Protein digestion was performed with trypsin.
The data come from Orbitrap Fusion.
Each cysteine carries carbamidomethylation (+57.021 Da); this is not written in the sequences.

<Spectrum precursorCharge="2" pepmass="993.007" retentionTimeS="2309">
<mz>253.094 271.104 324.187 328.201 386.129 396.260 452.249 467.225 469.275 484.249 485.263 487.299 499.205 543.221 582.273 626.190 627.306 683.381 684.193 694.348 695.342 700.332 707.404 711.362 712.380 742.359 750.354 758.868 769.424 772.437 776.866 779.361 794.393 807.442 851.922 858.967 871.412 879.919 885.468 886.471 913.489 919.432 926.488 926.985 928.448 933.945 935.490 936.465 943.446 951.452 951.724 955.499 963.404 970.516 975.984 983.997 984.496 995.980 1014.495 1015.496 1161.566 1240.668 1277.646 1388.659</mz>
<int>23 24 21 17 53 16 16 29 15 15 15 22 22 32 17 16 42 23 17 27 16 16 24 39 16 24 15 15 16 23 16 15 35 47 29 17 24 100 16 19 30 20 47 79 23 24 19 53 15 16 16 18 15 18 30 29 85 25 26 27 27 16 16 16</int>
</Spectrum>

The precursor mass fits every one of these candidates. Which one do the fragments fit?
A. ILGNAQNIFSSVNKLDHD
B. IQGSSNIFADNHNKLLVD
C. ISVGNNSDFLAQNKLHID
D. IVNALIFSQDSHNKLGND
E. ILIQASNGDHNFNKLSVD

A
Matched b and y ions by option: 13 for A, 2 for B, 2 for C, 3 for D and 3 for E.

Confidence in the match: very strong
Fragment ions:
y2	271.104
y3	386.129
y4	499.205
y5	627.306
y9	1014.495
y10	1161.566
y12	1388.659
y13++	758.868
y14++	794.393
y16++	879.919
y17++	936.465
b5	469.275
b17++	926.488
y2-H2O	253.094
y13-NH3++	750.354
y16-NH3++	871.412
b5-NH3	452.249
b7-NH3	694.348
b8-NH3	807.442
parent-H2O++	983.997
parent-NH3++	984.496
b17++ isotope	926.985
y9 isotope	1015.496